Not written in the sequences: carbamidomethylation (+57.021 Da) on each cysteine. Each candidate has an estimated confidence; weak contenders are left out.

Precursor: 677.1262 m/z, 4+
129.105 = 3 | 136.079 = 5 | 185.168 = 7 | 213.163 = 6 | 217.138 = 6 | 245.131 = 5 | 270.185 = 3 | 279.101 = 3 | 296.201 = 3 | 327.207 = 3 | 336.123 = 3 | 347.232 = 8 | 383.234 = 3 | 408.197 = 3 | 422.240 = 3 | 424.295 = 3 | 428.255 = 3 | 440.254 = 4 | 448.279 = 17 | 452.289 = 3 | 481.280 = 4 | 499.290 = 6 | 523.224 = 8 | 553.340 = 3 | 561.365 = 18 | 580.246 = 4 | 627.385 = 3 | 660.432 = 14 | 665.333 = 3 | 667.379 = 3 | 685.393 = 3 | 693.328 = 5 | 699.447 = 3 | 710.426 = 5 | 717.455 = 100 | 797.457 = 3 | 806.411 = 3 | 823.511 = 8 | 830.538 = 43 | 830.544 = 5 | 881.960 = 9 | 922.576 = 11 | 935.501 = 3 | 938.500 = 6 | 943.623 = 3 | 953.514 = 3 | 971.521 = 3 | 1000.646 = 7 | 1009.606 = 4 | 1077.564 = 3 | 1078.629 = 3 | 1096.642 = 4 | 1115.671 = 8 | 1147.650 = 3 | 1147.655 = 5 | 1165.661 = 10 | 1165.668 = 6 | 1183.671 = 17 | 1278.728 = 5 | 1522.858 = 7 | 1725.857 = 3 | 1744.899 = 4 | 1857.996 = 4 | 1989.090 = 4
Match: IVNTAKPVVSSSPFYDGLIGVLTSIK (99%)
Modified residues: none | Formula: C125H205N29O37 | Theoretical neutral mass: 2704.5051 Da | Share of listed intensity explained: 86% | Bonds covered: 20 of 25 | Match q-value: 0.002 | Protein match: SprA (sprA, Q5I6C7) | Location: 1921-1946 | Organism: Flavobacterium johnsoniae
Assigned peaks: {"y1-H2O": 129.11, "immonium Y": 136.08, "a2": 185.17, "b2": 213.16, "PF-CO internal": 217.14, "PF internal": 245.13, "IGV internal": 270.19, "YD internal": 279.10, "PVV internal": 296.20, "b3": 327.21, "YDG internal": 336.12, "y3": 347.23, "PVVS internal": 383.23, "PFY internal": 408.20, "KPVV internal": 424.30, "b4": 428.26, "y4": 448.28, "b5-H2O": 481.28, "b5": 499.29, "PFYD internal": 523.22, "y5": 561.37, "PFYDG internal": 580.25, "b6": 627.39, "y6": 660.43, "PFYDGL internal": 693.33, "y7-H2O": 699.45, "y7": 717.46, "b8": 823.51, "y8": 830.54, "b17^2": 881.96, "b9": 922.58, "b18^2": 938.50, "y9": 943.62, "y10": 1000.65, "b10": 1009.61, "b11-H2O": 1078.63, "b11": 1096.64, "y11": 1115.67, "b12-H2O": 1165.66, "b12": 1183.67, "y12": 1278.73, "y14": 1522.86, "b17-H2O": 1744.90, "b18-H2O": 1858.00, "b19": 1989.09}

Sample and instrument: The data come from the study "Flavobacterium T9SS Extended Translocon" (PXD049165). Taxon: Flavobacterium johnsoniae UW101. Purified protein sample run briefly into SDS-PAGE, gel band excised, reduced, alkylated and in-gel trypsin digested; peptides separated on Acclaim PepMap C18 nanoLC (60 min gradient) and analysed on TripleTOF 5600+ in information-dependent acquisition mode. The sample: strain: UW101. The digestion used trypsin. Spectra from TripleTOF 5600.